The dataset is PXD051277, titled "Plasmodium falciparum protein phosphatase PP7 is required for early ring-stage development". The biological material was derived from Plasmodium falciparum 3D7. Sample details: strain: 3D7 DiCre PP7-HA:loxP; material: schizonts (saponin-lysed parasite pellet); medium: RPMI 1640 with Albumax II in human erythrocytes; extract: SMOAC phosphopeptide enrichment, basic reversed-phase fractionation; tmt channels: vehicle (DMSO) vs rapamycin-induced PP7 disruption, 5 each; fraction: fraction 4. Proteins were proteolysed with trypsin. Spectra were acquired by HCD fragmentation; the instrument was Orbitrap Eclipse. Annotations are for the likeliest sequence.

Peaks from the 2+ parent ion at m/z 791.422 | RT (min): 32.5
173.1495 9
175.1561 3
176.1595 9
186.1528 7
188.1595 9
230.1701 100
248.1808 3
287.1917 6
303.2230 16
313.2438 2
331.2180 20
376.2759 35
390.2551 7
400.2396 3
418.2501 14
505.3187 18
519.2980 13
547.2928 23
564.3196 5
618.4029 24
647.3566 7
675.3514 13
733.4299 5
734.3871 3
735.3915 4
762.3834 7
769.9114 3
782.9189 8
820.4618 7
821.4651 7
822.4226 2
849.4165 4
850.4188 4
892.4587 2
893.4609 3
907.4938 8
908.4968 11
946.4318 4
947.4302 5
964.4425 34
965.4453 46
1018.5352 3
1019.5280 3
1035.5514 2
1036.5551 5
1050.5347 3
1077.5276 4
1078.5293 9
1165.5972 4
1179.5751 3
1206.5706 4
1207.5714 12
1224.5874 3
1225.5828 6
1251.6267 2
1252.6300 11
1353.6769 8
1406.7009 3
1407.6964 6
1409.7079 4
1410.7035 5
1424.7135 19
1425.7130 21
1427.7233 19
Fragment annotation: 376.2759 [y1 +K[+229.1629]]; 505.3187 [y2 +E]; 618.4029 [y3 +I]; 733.4299 [y4 +D]; 820.4618 [y5 +S]; 907.4938 [y6 +S]; 1035.5514 [y7 +Q]; 1251.6267 [y9 +SE]; 331.2180 [b1 +[+229.1629]-T]; 418.2501 [b2 +S]; 547.2928 [b3 +E]; 675.3514 [b4 +Q]; 762.3834 [b5 +S]; 849.4165 [b6 +S]; 964.4425 [b7 +D]; 1077.5276 [b8 +I]; 1206.5706 [b9 +E]; 1018.5352 [y7-NH3]; 400.2396 [b2-H2O]; 946.4318 [b7-H2O]; 303.2230 [a1]; 390.2551 [a2]; 519.2980 [a3]; 647.3566 [a4]; 734.3871 [a5]; 230.1701 [tag ion]; 821.4651 [y5 isotope]; 850.4188 [b6 isotope]
Shortlist:
1) [+229.1629]-TSEQSSDIEK[+229.1629] [0.99]
Calculated mass: 1580.8299 Da
Explained intensity: 58%
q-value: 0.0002
Protein match: Actin-1 (ACT1, Q8I4X0)
Organism: Plasmodium falciparum
Order not fixed by the main ion series: none